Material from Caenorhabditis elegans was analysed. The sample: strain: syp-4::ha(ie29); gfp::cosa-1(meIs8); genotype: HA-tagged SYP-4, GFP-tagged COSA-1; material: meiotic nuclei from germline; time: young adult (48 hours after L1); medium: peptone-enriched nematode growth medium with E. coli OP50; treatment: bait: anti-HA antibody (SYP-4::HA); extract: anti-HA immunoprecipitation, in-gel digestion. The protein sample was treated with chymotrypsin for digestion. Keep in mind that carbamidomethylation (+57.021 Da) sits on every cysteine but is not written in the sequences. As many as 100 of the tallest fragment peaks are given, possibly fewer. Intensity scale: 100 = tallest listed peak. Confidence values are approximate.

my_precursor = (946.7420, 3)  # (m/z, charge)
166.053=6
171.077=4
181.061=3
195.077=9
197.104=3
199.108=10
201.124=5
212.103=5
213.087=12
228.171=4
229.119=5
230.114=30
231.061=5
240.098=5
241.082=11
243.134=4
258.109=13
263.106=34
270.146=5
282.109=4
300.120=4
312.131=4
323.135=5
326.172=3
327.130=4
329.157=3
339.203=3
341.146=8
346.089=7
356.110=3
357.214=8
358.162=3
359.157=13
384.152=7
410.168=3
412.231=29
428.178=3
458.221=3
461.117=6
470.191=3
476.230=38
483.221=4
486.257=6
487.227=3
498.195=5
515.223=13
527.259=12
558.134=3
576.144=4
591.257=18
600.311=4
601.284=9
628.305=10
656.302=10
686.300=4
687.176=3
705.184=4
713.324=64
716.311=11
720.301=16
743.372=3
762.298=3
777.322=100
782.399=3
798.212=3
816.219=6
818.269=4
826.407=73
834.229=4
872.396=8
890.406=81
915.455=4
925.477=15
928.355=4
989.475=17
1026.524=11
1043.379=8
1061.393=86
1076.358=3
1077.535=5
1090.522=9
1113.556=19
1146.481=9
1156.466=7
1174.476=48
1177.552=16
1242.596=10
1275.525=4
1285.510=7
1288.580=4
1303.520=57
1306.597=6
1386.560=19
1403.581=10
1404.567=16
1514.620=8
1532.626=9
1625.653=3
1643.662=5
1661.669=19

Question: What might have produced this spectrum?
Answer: KVEEDDDDDLETQESTVIGEDGRPM[+15.9949] - very high

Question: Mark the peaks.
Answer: {"y7": 777.32, "b9": 1061.39, "y8": 890.41, "y8-CH4SO": 826.41, "y7-CH4SO": 713.32, "b11": 1303.52, "b10": 1174.48, "y4": 476.23, "y2": 263.11, "internal TQ": 230.11, "y4-CH4SO": 412.23, "b14": 1661.67, "y11-CH4SO": 1113.56, "b12-H2O": 1386.56, "y5": 591.26, "y9": 989.48, "b12": 1404.57, "y6": 720.30, "y11": 1177.55, "y9-CH4SO": 925.48, "internal ETQ": 359.16, "internal QE": 258.11, "y5-CH4SO": 527.26, "b6": 716.31, "y10-CH4SO": 1026.52, "y12-CH4SO": 1242.60, "y6-CH4SO": 656.30, "y2-CH4SO": 199.11, "y10": 1090.52, "a10": 1146.48, "b5": 601.28, "b13": 1532.63, "b9-H2O": 1043.38, "internal ETQ-H2O": 341.15, "y8-H2O": 872.40, "b13-H2O": 1514.62, "b3": 357.21, "b10-H2O": 1156.47, "b11-H2O": 1285.51, "internal DDD": 346.09, "y12": 1306.60, "b4": 486.26, "internal DDDD": 461.12, "y1": 166.05, "internal TQ-H2O": 212.10, "b14-H2O": 1643.66, "internal TV": 201.12, "internal DD": 231.06, "internal QE-H2O": 240.10, "internal VE": 229.12, "internal LE": 243.13, "a11": 1275.53, "b8-H2O": 928.36, "b2": 228.17, "y4-H2O": 458.22, "internal VEE": 358.16, "b3-H2O": 339.20, "internal DGR": 329.16}